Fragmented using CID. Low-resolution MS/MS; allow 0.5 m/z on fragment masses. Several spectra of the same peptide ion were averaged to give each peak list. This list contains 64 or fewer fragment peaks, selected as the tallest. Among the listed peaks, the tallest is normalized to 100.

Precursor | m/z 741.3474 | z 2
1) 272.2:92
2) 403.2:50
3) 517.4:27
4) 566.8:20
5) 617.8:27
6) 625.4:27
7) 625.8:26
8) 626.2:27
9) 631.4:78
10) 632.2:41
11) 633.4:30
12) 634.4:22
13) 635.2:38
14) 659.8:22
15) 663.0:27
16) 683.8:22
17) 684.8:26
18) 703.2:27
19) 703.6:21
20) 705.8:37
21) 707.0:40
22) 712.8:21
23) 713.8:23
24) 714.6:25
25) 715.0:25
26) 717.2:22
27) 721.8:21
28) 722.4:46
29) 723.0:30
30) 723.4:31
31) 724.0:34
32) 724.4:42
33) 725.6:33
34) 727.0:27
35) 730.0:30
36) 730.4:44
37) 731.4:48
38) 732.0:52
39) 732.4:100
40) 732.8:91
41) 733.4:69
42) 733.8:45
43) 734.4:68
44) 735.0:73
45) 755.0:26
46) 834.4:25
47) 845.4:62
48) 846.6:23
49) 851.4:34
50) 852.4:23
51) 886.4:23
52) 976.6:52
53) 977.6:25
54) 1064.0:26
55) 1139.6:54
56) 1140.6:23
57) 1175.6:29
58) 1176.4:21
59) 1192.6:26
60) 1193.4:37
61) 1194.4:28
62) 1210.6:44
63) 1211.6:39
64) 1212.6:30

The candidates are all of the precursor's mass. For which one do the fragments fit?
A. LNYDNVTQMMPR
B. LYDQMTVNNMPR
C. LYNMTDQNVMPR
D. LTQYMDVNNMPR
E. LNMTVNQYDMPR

The answer is D. Matched b and y fragment ions: 5 for A, 8 for B, 4 for C, 12 for D and 4 for E.

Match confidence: almost certain
Fragment matches: y2 272.2, y3 403.2, y4 517.4, y5 631.4, y11^2 684.8, y6 730.4, precursor-18^2 732.4, b7-17 834.4, y7 845.4, y7 13C 846.6, b7 851.4, b7 13C 852.4, y8 976.6, y8 13C 977.6, y9 1139.6, y9 13C 1140.6, b10-18 1192.6, b10 1210.6, b10 13C 1211.6